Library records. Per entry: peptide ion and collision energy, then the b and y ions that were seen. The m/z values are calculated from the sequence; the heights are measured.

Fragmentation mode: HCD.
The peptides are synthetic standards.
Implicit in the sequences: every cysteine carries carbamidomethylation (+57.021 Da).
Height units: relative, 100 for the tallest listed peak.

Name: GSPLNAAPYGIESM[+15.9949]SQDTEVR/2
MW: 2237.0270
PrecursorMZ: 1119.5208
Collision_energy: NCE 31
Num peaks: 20
175.1190 17 y1
274.1874 10 y2
355.1976 10 b4
403.2299 9 y3
504.2776 26 y4
540.2776 17 b6
611.3148 24 b7
619.3046 9 y5
814.3671 30 y14(2+)
834.3952 13 y7
1047.4940 9 y19(2+)
1068.4626 22 y9
1197.5052 18 y10
1310.5892 6 y11
1367.6107 18 y12
1530.6741 9 y13
1627.7268 100 y14
1698.7639 12 y15
1769.8010 8 y16
1883.8440 8 y17

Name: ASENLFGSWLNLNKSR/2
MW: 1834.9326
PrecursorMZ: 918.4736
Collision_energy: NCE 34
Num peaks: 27
159.0764 9 b2
175.1190 9 y1
262.1510 14 y2
288.1190 5 b3
390.2459 8 y3
402.1619 27 b4
504.2889 18 y4
515.2460 23 b5
515.7933 2 y8(2+)
559.3093 2 y9(2+)
587.8200 4 y10(2+)
661.3542 8 y11(2+)
662.3144 3 b6
717.8962 3 y12(2+)
719.3359 1 b7
731.4158 31 y6
774.9177 3 y13(2+)
806.3679 1 b8
831.4177 1 b15(2+)
839.4390 1 y14(2+)
844.4999 31 y7
1030.5792 28 y8
1117.6113 24 y9
1174.6327 100 y10
1321.7012 76 y11
1434.7852 11 y12
1548.8281 4 y13

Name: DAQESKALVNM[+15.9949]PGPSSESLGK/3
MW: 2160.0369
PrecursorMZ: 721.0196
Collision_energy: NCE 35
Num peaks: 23
147.1128 25 y1
187.0713 29 b2
204.1343 22 y2
315.1299 14 b3
317.2183 8 y3
402.7085 16 y8(2+)
404.2504 13 y4
444.1725 12 b4
479.7456 27 y10(2+)
528.7697 5 b10(2+)
531.2045 9 b5
533.2930 5 y5
553.2634 7 y11(2+)
602.2874 5 b11(2+)
620.3250 15 y6
707.3570 14 y7
730.3366 20 b7
804.4098 52 y8
843.4207 18 b8
861.4312 30 y9
942.4891 15 b9
958.4840 100 y10
1056.5320 6 b10

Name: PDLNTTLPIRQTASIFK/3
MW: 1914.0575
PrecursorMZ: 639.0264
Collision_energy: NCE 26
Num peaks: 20
147.1128 19 y1
213.0870 68 b2
294.1812 17 y2
326.1711 28 b3
440.2140 11 b4
494.2973 2 y4
541.2617 3 b5
580.8430 28 y10(2+)
637.3850 13 y11(2+)
687.9088 37 y12(2+)
711.3910 3 b13(2+)
738.4327 57 y13(2+)
754.9070 7 b14(2+)
794.4407 3 y7
795.4541 88 y14(2+)
811.4490 2 b15(2+)
851.9962 100 y15(2+)
909.5096 83 y16(2+)
950.5418 2 y8
1160.6786 3 y10

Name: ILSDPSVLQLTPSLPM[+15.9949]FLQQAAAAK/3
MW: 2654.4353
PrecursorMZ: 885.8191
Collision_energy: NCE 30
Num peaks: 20
147.1128 23 y1
218.1499 6 y2
227.1754 25 b2
280.1635 19 y6(2+)
289.1870 11 y3
429.2344 9 b4
431.2613 6 y5
596.3132 100 y11(2+)
652.8552 8 y12(2+)
687.3784 27 y7
712.3876 34 b7
744.8976 27 y14(2+)
800.4625 30 y8
825.4716 11 b8
947.5309 23 y9
953.5302 29 b9
1066.6143 8 b10
1167.6620 10 b11
1191.6190 66 y11
1488.7880 10 y14

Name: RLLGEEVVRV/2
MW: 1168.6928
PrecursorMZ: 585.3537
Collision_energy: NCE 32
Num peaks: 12
118.0863 20 y1
274.1874 17 y2
472.3242 31 y4
526.8142 90 b9(2+)
569.3406 45 b5
601.3668 31 y5
698.3832 100 b6
787.4308 32 y7
797.4516 87 b7
896.5200 75 b8
900.5149 65 y8
1013.5990 69 y9

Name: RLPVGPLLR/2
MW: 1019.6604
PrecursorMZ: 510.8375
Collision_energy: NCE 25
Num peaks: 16
175.1190 100 y1
270.1924 28 b2
288.2030 7 y2
310.6976 11 b6(2+)
367.2396 11 b7(2+)
367.2452 11 b3
376.2449 22 y7(2+)
423.7816 12 b8(2+)
432.7869 6 y8(2+)
466.3136 9 b4
523.3351 16 b5
555.3613 10 y5
733.4719 46 b7
751.4825 78 y7
846.5560 73 b8
864.5665 69 y8

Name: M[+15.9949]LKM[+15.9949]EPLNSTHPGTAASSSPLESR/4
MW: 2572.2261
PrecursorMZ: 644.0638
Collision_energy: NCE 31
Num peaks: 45
175.1190 2 y1
261.1267 4 b2
262.1510 12 y2
301.1689 66 y5(2+)
333.1535 1 b5(2+)
344.6848 11 y6(2+)
381.6799 18 b6(2+)
389.2217 2 b3
391.1936 17 y3
438.2219 5 b7(2+)
495.2434 3 b8(2+)
504.2776 22 y4
523.9182 2 b14(3+)
536.2571 3 b4
538.7594 1 b9(2+)
547.5972 4 b15(3+)
571.2762 5 b16(3+)
600.2869 2 b17(3+)
601.3304 100 y5
630.3149 2 y13(2+)
657.8127 4 b11(2+)
658.3083 3 b19(3+)
665.2997 11 b5
688.3624 20 y6
698.8444 1 y14(2+)
706.3391 1 b12(2+)
749.3682 1 y15(2+)
762.3525 1 b6
771.3681 1 b22(3+)
775.3945 14 y7
785.3736 5 b14(2+)
792.8843 1 y16(2+)
820.8922 18 b15(2+)
849.9057 8 y17(2+)
856.4108 23 b16(2+)
862.4265 9 y8
875.4365 2 b7
899.9268 8 b17(2+)
933.4636 2 y9
943.4427 3 b18(2+)
954.9741 2 y19(2+)
986.9588 2 b19(2+)
989.4794 1 b8
1259.6227 2 y13
1314.6180 3 b11

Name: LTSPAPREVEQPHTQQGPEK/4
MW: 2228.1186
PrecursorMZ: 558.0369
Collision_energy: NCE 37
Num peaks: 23
147.1128 49 y1
215.1390 42 b2
276.1554 7 y2
373.2082 23 y3
399.2238 3 b4
430.2296 37 y4
462.7303 15 y8(2+)
511.2567 44 y9(2+)
558.2882 22 y5
575.2860 5 y10(2+)
587.2956 16 y15(3+)
610.9746 15 y16(3+)
643.3256 85 y17(3+)
672.3362 100 y18(3+)
686.3468 21 y6
706.0188 33 y19(3+)
787.3945 60 y7
836.4261 3 b15(2+)
880.4398 13 y15(2+)
915.9583 7 y16(2+)
924.4534 24 y8
964.4847 22 y17(2+)
1021.5061 35 y9